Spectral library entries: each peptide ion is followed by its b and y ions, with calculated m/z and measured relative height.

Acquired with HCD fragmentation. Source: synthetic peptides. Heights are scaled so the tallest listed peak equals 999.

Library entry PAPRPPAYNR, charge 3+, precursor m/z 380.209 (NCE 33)
169.097  179 <b2+>
175.119  188 <y1+>
359.188  82 <y6++>
437.238  28 <y7++>
485.764  999 <y8++>
521.283  701 <y9++>
620.315  47 <y5+>
717.368  333 <y6+>

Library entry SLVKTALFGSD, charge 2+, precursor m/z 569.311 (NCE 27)
134.045  371 <y1+>
201.123  794 <b2+>
221.077  999 <y2+>
278.098  526 <y3+>
300.192  162 <b3+>
357.231  16 <b7++>
425.167  348 <y4+>
428.287  32 <b4+>
430.766  67 <b8++>
459.276  122 <b9++>
469.253  37 <y9++>
502.792  66 <b10++>
525.795  5 <y10++>
529.334  42 <b5+>
538.251  70 <y5+>
600.372  122 <b6+>
609.288  14 <y6+>
710.336  33 <y7+>
713.456  353 <b7+>
838.430  182 <y8+>
860.524  248 <b8+>
917.545  220 <b9+>
937.499  317 <y9+>
1004.578  28 <b10+>
1050.583  2 <y10+>

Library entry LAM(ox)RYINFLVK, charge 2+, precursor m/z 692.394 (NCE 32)
147.113  999 <y1+>
185.128  54 <b2+>
246.181  788 <y2+>
359.265  129 <y3+>
439.731  286 <b7++>
488.265  44 <b4+>
506.334  59 <y4+>
513.266  474 <b8++>
526.816  29 <y8++>
569.807  54 <b9++>
620.377  60 <y5+>
651.328  58 <b5+>
733.461  34 <y6+>
764.412  97 <b6+>
878.455  417 <b7+>
896.524  55 <y7+>
1025.524  658 <b8+>
1138.608  516 <b9+>
1237.676  290 <b10+>

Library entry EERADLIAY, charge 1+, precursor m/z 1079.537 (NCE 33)
253.118  16 <y2+>
259.092  32 <b2+>
415.194  182 <b3+>
486.231  52 <b4+>
601.258  999 <b5+>
714.342  214 <b6+>
821.452  213 <y7+>
827.426  180 <b7+>
898.463  277 <b8+>
950.494  442 <y8+>